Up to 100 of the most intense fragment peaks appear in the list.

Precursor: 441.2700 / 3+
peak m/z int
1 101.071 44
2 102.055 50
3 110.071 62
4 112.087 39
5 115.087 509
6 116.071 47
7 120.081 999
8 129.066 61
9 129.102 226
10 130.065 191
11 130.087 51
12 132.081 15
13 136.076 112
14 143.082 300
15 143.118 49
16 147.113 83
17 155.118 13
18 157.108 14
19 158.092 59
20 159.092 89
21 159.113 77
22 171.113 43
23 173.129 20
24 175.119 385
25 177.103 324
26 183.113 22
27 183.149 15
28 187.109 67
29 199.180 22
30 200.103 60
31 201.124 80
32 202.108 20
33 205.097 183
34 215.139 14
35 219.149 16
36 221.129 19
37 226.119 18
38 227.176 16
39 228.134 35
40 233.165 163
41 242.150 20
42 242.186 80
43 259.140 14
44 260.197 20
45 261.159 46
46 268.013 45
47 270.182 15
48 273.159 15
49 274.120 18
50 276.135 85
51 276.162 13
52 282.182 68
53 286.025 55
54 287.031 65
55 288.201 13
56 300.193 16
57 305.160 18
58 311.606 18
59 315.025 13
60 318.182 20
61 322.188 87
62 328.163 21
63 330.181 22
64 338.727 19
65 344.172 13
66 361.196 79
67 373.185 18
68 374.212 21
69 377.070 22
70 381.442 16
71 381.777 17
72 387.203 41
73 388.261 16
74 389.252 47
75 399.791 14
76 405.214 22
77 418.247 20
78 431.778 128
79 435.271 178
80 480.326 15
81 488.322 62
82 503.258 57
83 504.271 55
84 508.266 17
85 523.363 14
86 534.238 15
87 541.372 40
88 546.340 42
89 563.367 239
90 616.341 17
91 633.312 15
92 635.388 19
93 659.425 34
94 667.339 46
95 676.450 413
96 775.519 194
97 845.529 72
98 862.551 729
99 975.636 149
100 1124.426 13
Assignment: AAGFISVLKLFR
Match probability: 99%
Molecular formula: C64H104N16O14 | Theoretical neutral mass: 1320.7918 Da | Mass error: -2.7 ppm | Explained intensity: 74% | Bond coverage: 10 of 11 | Source protein: Solute carrier family 2, facilitated glucose transporter member 5 (SLC2A5, P22732) | Location: 259-270 | Residues whose order the peaks leave open: none
Assigned peaks:
101.071: AG-28 internal
112.087: imm. R-17
115.087: a2
120.081: imm. F
129.066: AG internal
143.082: b2
157.108: y1-18
158.092: y1-17
159.113: SV-28 internal
173.129: IS-28 internal
175.119: y1
177.103: GF-28 internal
183.113: IS-18 internal
187.109: SV internal
200.103: b3
201.124: IS internal
205.097: GF internal
233.165: FI-28 internal
242.186: LK internal
261.159: FI internal
276.135: AGF internal
282.182: ISV-18 internal
300.193: ISV internal
305.160: y2-17
318.182: GFI internal
322.188: y2
338.727: y5(2+)
388.261: y6(2+)
389.252: KLF internal
405.214: GFIS internal
418.247: y3-17
431.778: y7(2+)
435.271: y3
488.322: y8(2+)
546.340: y4-17
563.367: y4
659.425: y5-17
676.450: y5
775.519: y6
845.529: y7-17
862.551: y7
975.636: y8

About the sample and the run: The sample comes from Homo sapiens. Conditions of this sample: material: ejaculated spermatozoa. The protease used was trypsin. The technique used to fragment the peptides was HCD.